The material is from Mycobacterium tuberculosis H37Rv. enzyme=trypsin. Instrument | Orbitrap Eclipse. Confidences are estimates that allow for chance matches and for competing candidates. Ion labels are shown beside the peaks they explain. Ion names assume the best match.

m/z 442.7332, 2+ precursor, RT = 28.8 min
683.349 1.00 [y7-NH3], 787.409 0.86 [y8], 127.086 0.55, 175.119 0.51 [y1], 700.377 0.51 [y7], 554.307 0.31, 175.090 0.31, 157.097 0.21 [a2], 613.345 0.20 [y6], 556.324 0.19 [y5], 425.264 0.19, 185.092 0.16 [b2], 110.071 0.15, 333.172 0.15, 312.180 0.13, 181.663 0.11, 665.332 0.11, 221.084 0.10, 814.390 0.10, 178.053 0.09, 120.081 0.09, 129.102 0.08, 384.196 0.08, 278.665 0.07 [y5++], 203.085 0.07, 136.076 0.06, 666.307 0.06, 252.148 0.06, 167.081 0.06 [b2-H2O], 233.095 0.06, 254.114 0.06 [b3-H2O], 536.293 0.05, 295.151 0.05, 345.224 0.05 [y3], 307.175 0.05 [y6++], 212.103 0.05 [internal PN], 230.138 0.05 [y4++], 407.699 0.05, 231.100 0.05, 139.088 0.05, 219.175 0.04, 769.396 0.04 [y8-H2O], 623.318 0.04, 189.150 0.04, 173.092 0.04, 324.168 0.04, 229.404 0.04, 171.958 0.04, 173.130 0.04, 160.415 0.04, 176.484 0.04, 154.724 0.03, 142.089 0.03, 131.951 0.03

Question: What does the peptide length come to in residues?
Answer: It has 9 residues.

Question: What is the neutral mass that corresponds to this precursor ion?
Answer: 883.452 Da, found by subtracting 1.00728 from the m/z and multiplying the difference by 2.

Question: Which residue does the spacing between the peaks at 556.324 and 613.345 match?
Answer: That is a gap of 57.021, so it matches glycine (G) (residue mass 57.021).

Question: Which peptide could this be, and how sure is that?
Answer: PSSGPNLGR, probability 99%

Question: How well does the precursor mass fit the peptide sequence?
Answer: Referenced to the computed m/z of 442.7329, the error is +0.8 ppm.

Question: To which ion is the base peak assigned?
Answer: That's y7-NH3 at m/z 683.349, in other words the last 7 residues (SGPNLGR), charge 1+ after loss of ammonia.